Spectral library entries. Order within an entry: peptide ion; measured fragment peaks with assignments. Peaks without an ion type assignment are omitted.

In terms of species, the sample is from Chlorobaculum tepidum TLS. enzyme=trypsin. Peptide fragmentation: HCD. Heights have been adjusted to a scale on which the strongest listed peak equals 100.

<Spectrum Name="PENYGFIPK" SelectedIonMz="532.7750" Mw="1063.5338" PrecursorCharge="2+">
<moz>244.165 199.107 227.102 341.145 226.155 838.446 691.273 967.488 482.204 708.298 335.135 680.305 278.113 476.214 357.250 561.340 561.230 504.208 368.160 544.204 724.403 804.356 250.118 690.289</moz>
<ab>100 40 28 24 21 19 16 16 15 15 14 13 10 7 7 6 6 6 5 5 5 5 3 3</ab>
<assignment>"y2" "a2" "b2" "b3" "y2-H2O" "y7" "b6-NH3" "y8" "internal NYGF" "b6" "internal NYG" "a6" "internal NY" "a4" "y3" "y5" "b5" "b4" "internal YGF" "b5-NH3" "y6" "b7-NH3" "internal NY-CO" "b6-H2O"</assignment>
</Spectrum>
Est. probability: 99%

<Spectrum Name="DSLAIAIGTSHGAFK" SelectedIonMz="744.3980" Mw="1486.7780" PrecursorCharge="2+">
<moz>387.188 988.521 298.140 804.400 316.150 917.483 1101.605 422.241 559.299 369.177 185.128 1173.649 1172.643 201.123 203.066 500.272 646.332 571.310</moz>
<ab>100 100 97 95 86 50 44 31 28 22 21 18 17 17 16 16 15 15</ab>
<assignment>"b4" "y10" "b3-H2O" "y8" "b3" "y9" "y11" "y4" "y5" "b4-H2O" "internal LA" "y12+i" "y12" "internal SL" "b2" "b5" "y6" "b6"</assignment>
</Spectrum>
Est. probability: 99%